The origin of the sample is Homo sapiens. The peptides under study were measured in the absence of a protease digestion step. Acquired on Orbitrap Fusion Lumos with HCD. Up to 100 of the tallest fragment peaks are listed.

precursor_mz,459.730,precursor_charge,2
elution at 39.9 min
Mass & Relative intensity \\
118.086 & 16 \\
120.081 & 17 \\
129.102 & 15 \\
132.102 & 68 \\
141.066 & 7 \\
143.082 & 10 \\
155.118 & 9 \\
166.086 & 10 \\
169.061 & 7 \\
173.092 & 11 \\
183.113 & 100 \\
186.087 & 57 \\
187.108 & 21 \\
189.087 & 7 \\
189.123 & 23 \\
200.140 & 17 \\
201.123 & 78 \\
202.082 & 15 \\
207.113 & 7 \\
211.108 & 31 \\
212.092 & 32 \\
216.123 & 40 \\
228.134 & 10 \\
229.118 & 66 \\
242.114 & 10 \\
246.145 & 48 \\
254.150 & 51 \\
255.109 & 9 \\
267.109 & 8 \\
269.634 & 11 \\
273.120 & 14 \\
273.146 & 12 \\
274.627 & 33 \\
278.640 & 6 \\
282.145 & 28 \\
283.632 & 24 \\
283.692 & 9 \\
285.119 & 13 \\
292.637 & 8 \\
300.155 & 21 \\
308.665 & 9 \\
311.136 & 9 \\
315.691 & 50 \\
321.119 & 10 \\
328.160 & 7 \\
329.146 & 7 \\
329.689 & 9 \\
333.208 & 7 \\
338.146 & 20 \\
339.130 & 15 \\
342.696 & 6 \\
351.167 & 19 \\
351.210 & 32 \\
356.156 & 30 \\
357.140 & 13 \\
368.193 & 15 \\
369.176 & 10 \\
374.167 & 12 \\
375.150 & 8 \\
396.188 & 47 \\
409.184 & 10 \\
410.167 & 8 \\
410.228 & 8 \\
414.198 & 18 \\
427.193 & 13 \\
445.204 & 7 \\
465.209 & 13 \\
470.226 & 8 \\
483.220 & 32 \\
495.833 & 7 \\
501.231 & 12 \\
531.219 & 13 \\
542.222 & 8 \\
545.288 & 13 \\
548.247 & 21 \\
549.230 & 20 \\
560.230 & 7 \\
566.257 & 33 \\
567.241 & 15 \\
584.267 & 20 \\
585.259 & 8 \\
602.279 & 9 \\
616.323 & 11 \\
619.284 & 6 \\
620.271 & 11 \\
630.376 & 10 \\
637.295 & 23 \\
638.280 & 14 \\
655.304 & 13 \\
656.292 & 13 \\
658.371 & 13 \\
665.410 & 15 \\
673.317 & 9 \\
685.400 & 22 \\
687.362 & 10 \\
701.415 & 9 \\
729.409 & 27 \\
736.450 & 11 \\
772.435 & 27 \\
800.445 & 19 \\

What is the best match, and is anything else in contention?
EVANSTANL (very strong, 99%)

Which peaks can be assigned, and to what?
132.10,y1
246.15,y2
229.12,b2
300.16,b3
414.20,b4
501.23,b5
602.28,b6
673.32,b7
228.13,y2-18
211.11,b2-18
282.15,b3-18
396.19,b4-18
483.22,b5-18
584.27,b6-18
655.30,b7-18
656.29,b7-17
201.12,a2
255.11,ANS-18 internal
273.12,ANS internal
374.17,ANST internal